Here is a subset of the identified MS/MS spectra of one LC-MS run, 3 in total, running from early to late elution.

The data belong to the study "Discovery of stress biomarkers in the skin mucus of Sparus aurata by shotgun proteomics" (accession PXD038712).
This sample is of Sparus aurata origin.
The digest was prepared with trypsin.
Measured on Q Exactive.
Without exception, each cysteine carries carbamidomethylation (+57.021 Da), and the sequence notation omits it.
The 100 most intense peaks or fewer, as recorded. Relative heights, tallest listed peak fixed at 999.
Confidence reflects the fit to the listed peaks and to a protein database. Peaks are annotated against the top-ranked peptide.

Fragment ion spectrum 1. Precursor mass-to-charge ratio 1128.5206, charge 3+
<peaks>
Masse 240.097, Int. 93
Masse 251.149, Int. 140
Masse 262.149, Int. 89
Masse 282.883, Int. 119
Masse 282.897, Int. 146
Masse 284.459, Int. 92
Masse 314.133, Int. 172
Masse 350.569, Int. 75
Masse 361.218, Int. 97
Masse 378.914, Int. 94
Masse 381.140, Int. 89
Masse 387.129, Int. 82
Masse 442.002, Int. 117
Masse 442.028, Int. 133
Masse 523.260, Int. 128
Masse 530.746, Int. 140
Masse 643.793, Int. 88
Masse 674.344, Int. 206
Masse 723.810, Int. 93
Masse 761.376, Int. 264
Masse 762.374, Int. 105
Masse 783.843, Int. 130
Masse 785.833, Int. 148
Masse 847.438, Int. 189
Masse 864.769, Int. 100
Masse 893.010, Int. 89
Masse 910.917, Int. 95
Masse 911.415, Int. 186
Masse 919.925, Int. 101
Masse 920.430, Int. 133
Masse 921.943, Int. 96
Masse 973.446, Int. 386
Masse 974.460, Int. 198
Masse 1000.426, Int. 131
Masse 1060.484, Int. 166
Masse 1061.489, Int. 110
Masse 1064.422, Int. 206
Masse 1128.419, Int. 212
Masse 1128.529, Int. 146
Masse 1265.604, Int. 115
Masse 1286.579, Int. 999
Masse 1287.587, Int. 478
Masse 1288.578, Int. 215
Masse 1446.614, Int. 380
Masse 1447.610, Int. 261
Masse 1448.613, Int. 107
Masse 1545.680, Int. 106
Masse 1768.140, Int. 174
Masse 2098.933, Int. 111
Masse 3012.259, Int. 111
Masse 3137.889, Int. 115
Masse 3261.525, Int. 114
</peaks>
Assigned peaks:
ion	m/z
b2	251.149
y2	262.149
internal PES	314.133
y3	361.218
internal CPE	387.129
b5	523.260
y10²⁺	530.746
y12²⁺	643.793
y6	674.344
y13²⁺	723.810
y7	761.376
y7 iso1	762.374
b8	847.438
b17-H2O²⁺	910.917
b17-NH3²⁺	911.415
b17²⁺	919.925
b17²⁺ iso1	920.430
y9	973.446
y18-H2O²⁺	1000.426
y10	1060.484
y10 iso1	1061.489
b12	1265.604
y12	1286.579
y12 iso1	1287.587
y13	1446.614
y13 iso1	1447.610
y13 iso2	1448.613
y14	1545.680
Best hit: LHASNPNLSTTETNTQEVCPESPDSPTDVSR - 0.90
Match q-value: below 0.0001
Organism: Sparus aurata
Precursor neutral mass: 3382.540 Da

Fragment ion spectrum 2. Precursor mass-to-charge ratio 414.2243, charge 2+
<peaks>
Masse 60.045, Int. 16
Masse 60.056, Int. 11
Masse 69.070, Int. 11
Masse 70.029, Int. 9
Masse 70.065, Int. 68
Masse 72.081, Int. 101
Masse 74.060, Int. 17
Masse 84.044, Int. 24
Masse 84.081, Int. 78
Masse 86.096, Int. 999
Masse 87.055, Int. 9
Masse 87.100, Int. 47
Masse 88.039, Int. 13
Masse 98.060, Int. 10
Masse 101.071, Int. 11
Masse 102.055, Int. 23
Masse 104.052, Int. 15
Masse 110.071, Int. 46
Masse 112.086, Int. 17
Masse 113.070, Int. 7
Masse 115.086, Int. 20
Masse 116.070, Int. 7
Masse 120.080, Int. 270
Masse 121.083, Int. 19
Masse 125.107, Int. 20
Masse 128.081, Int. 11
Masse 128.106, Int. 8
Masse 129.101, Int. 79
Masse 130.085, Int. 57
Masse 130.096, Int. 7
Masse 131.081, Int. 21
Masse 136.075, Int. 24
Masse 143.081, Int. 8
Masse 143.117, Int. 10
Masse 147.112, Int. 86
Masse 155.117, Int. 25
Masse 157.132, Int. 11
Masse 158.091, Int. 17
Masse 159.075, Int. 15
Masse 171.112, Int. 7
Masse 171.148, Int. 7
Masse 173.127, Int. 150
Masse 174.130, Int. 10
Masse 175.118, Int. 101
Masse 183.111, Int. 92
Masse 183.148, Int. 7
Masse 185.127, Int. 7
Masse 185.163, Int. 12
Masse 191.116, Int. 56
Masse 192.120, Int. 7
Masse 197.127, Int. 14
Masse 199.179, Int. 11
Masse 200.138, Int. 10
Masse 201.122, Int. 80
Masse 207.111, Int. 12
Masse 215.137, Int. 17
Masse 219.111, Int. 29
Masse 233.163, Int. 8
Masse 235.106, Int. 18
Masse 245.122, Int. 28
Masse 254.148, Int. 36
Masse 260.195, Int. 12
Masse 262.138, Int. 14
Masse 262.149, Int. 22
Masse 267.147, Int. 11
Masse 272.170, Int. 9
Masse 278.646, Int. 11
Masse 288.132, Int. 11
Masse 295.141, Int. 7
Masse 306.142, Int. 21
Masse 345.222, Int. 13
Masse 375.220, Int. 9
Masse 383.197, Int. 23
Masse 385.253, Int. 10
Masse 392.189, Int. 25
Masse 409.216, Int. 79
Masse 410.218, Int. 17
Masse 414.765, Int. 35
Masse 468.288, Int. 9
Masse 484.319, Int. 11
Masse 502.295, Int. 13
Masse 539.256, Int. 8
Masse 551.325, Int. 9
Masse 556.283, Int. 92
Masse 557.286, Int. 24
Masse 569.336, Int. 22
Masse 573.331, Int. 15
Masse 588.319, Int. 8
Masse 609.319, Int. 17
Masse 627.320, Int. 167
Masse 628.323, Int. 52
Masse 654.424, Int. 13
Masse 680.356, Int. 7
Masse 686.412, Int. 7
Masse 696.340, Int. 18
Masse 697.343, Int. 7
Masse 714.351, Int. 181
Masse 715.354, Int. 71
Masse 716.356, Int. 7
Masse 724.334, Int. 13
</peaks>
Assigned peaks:
ion	m/z
imm(S)	60.045
imm(L/I)	86.096
imm(L/I) iso1	87.100
imm(R-NH3)	112.086
imm(F)	120.080
imm(F) iso1	121.083
internal SA-CO	131.081
y1-NH3	158.091
internal SA	159.075
a2	173.127
a2 iso1	174.130
y1	175.118
b2-H2O	183.111
internal AF-CO	191.116
internal AF-CO iso1	192.120
b2	201.122
internal FS-CO	207.111
internal AF	219.111
internal FS	235.106
y2-NH3	245.122
b3-H2O	254.148
y2	262.149
internal FF-CO	267.147
y4²⁺	278.646
internal SAF-H2O	288.132
internal FF	295.141
internal SAF	306.142
y3-NH3	392.189
y3	409.216
y3 iso1	410.218
y4-NH3	539.256
y4	556.283
y4 iso1	557.286
y5	627.320
y5 iso1	628.323
y6-H2O	696.340
y6-H2O iso1	697.343
y6	714.351
y6 iso1	715.354
y6 iso2	716.356
Best hit: LSAFFSR - 0.99
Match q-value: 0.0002
Organism: Sparus aurata
Precursor neutral mass: 826.434 Da

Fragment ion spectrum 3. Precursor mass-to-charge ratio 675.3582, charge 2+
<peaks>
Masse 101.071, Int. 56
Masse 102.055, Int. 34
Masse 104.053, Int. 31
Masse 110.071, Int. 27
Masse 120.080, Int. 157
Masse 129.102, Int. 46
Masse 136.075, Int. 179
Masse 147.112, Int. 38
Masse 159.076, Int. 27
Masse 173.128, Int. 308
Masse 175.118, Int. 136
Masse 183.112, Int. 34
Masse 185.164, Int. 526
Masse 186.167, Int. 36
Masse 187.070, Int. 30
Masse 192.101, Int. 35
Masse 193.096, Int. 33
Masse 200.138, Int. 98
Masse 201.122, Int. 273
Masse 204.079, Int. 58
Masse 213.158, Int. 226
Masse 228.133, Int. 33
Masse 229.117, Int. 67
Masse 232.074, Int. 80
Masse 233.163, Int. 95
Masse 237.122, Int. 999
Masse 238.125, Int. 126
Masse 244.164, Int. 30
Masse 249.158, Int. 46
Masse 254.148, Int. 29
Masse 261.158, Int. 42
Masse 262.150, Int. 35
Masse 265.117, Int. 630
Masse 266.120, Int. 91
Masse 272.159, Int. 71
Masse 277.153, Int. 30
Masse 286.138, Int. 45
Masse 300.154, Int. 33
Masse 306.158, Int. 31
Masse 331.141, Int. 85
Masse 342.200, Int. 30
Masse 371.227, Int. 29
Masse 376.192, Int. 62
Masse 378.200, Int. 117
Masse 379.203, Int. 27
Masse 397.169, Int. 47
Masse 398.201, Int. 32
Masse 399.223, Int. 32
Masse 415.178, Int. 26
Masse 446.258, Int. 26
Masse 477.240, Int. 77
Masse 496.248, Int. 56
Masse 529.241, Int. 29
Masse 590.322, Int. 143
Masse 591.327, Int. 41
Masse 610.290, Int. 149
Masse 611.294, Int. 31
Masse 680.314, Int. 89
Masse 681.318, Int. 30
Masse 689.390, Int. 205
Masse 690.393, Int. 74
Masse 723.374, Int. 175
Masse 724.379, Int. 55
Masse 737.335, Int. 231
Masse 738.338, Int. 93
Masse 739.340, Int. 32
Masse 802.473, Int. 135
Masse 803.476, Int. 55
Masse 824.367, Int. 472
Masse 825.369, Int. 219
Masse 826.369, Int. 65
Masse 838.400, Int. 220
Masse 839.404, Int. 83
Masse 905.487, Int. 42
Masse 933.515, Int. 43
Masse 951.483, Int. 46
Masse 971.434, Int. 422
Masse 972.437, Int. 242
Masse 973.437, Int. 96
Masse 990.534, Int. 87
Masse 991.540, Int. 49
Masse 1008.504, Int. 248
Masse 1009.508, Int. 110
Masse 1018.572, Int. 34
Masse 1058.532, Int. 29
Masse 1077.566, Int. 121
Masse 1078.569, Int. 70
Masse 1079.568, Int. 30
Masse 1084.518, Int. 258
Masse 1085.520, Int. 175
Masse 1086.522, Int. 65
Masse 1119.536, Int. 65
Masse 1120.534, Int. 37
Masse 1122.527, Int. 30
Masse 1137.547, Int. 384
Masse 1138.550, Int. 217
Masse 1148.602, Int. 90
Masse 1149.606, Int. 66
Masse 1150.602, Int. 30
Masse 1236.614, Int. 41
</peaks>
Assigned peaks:
ion	m/z
imm(E)	102.055
imm(F)	120.080
y1	175.118
a2	185.164
a2 iso1	186.167
b2	213.158
y2	262.150
internal VEG	286.138
internal EGL	300.154
b3	342.200
a4	371.227
b4	399.223
internal EGLD	415.178
y4	496.248
y5	610.290
y5 iso1	611.294
y6	723.374
y6 iso1	724.379
y7	838.400
y7 iso1	839.404
y8	951.483
y9	1008.504
y9 iso1	1009.508
y10-H2O	1119.536
y10-H2O iso1	1120.534
y10	1137.547
y10 iso1	1138.550
y11	1236.614
Best hit: IVEGLDINSFSR - 0.99
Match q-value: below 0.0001
Organism: Sparus aurata
Precursor neutral mass: 1348.702 Da